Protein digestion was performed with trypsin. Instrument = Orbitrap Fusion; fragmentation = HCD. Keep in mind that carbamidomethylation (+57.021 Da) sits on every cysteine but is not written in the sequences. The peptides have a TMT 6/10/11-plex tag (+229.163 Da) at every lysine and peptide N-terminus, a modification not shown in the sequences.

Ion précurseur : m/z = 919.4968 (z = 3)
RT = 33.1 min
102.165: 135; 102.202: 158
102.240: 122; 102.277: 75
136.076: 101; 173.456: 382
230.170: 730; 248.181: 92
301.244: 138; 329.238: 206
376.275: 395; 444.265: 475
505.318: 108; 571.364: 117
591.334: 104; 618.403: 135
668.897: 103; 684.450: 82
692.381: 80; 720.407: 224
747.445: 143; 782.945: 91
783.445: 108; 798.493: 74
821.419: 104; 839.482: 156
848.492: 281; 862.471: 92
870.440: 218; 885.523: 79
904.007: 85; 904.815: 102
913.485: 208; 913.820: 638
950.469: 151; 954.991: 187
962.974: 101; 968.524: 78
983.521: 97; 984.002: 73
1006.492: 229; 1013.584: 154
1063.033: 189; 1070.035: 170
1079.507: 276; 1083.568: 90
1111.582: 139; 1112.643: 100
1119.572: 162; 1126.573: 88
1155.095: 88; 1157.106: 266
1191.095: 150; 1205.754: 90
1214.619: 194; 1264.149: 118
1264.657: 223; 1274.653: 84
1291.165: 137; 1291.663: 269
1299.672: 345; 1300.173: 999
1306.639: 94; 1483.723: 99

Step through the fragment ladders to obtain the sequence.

The neutral mass calculated from the precursor m/z 919.4968 and charge 3+ is 2755.469 Da.

y series, read from the C-terminus, beginning at water plus a proton (19.018):
y1 376.275: +357.257 = K(+229.16)
y2 505.318: +129.043 = E
y3 618.403: +113.085 = L/I
y4 747.445: +129.042 = E
y5 848.492: +101.047 = T
y6 1205.754: +357.262 = K(+229.16)
MH+ minus the last y ion: 1550.72 = a gap of unknown composition

b ladder, read from the N-terminal end, beginning with a proton (1.007):
b1 329.238: +328.231 = V with the terminal +229.16
b2 444.265: +115.027 = D
b3 591.334: +147.069 = F
b4 692.381: +101.047 = T
b5 821.419: +129.038 = E
b6 950.469: +129.050 = E
b7 1079.507: +129.038 = E
b9 1306.639: +227.132 = a gap that may be A + R, or L/I + N, or Q + V (this step gives no order)

Given the precursor mass, the b ion at 1306.639 and the y ion at 1205.754 break bonds that are 245.09 apart: a gap that may be M + N (this step gives no order)

Together the steps give VDFTEEE<227.132><245.09>KTELEK, with each open stretch written as its mass. I and L are not distinguished.

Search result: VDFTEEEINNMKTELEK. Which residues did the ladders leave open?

227.132: IN, 227.127 by calculation
245.09: NM, 245.083 by calculation
The peptide's calculated mass is 2755.456 Da.

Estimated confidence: near certain
Assigned peaks: 230.17 (tag ion), 301.24 (a1), 329.24 (b1), 376.28 (y1), 444.27 (b2), 505.32 (y2), 591.33 (b3), 618.40 (y3), 668.90 (y7++), 692.38 (b4), 747.45 (y4), 782.95 (y9++), 783.45 (y9++ isotope), 821.42 (b5), 839.48 (y10++), 848.49 (y5), 904.01 (y11++), 913.49 (precursor-H2O+++), 913.82 (precursor-NH3+++), 950.47 (b6), 954.99 (b12++), 968.52 (y12++), 1070.04 (b14++), 1079.51 (b7), 1083.57 (y14++), 1126.57 (b15++), 1157.11 (y15++), 1191.10 (b16++), 1205.75 (y6), 1214.62 (y16++), 1306.64 (b9)